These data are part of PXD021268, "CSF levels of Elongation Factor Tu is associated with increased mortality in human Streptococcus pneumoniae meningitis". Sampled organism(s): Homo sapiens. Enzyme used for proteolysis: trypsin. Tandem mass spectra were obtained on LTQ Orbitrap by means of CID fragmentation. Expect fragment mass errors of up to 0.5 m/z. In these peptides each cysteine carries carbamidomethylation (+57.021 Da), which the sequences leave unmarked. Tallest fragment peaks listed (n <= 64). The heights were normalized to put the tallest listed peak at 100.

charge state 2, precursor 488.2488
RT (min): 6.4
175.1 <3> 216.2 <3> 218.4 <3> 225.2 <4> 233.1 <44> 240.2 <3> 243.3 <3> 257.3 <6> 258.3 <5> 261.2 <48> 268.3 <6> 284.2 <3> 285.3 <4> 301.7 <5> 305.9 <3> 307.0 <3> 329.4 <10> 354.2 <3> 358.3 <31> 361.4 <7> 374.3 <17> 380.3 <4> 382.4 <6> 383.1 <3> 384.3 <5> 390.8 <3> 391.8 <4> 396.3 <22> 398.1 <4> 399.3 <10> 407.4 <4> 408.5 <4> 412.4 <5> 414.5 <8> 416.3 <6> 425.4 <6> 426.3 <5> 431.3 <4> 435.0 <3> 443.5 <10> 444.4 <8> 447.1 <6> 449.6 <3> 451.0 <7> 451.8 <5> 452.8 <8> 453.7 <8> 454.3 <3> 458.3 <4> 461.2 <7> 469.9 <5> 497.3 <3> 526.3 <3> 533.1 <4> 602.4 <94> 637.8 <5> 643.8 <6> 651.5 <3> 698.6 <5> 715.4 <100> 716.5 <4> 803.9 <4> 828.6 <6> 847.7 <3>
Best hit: EMLIEVIE
Chance of being right: 40%
Close rivals: none
Peak identities:
175.1 <3>[?] 216.2 <3>[?] 218.4 <3>[?] 225.2 <4>[?] 233.1 <44>[a2+] 240.2 <3>[?] 243.3 <3>[?] 257.3 <6>[?] 258.3 <5>[?] 261.2 <48>[y2+] 268.3 <6>[?] 284.2 <3>[?] 285.3 <4>[?] 301.7 <5>[?] 305.9 <3>[?] 307.0 <3>[?] 329.4 <10>[?] 354.2 <3>[?] 358.3 <31>[?] 361.4 <7>[?] 374.3 <17>[b3+] 380.3 <4>[?] 382.4 <6>[?] 383.1 <3>[?] 384.3 <5>[?] 390.8 <3>[?] 391.8 <4>[?] 396.3 <22>[?] 398.1 <4>[?] 399.3 <10>[?] 407.4 <4>[?] 408.5 <4>[?] 412.4 <5>[?] 414.5 <8>[?] 416.3 <6>[?] 425.4 <6>[?] 426.3 <5>[?] 431.3 <4>[?] 435.0 <3>[?] 443.5 <10>[?] 444.4 <8>[?] 447.1 <6>[?] 449.6 <3>[?] 451.0 <7>[?] 451.8 <5>[?] 452.8 <8>[?] 453.7 <8>[?] 454.3 <3>[?] 458.3 <4>[?] 461.2 <7>[?] 469.9 <5>[?] 497.3 <3>[?] 526.3 <3>[?] 533.1 <4>[?] 602.4 <94>[y5+] 637.8 <5>[?] 643.8 <6>[?] 651.5 <3>[?] 698.6 <5>[?] 715.4 <100>[y6+] 716.5 <4>[y6+ isotope] 803.9 <4>[?] 828.6 <6>[?] 847.7 <3>[?]